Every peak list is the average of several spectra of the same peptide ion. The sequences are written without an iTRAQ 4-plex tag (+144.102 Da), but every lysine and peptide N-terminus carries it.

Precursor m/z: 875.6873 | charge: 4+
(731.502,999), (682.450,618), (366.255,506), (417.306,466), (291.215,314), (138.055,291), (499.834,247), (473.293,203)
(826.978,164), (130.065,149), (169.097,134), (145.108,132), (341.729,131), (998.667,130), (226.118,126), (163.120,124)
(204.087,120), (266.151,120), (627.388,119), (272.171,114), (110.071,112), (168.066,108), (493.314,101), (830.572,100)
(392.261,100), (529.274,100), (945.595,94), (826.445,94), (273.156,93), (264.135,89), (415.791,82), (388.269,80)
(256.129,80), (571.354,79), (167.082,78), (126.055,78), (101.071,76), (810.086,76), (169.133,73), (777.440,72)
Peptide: KPPAPPS(ph)PVQSQS(ph)PSTNWS(ph)PAVPAKK (favoured) / KPPAPPS(ph)PVQS(ph)QSPSTNWS(ph)PAVPAKK (outside chance)
Positional isomers that this scan does not fully resolve.
Annotation (top candidate): 291.22: y1; 731.50: y4; 366.26: y4(2+); 830.57: y5; 415.79: y5(2+); 998.67: y7; 499.83: y7(2+); 417.31: b1; 682.45: b4; 341.73: b4(2+); 627.39: y9-H3PO4(2+); 826.98: y13-H3PO4(2+); 473.29: b7-H3PO4(2+); 571.35: b9-H3PO4(2+); 169.10: internal PA; 266.15: internal PPA; 101.07: Q immonium; 145.11: intact tag

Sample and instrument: Sample source (organism): Mus musculus. The fragmentation method was HCD.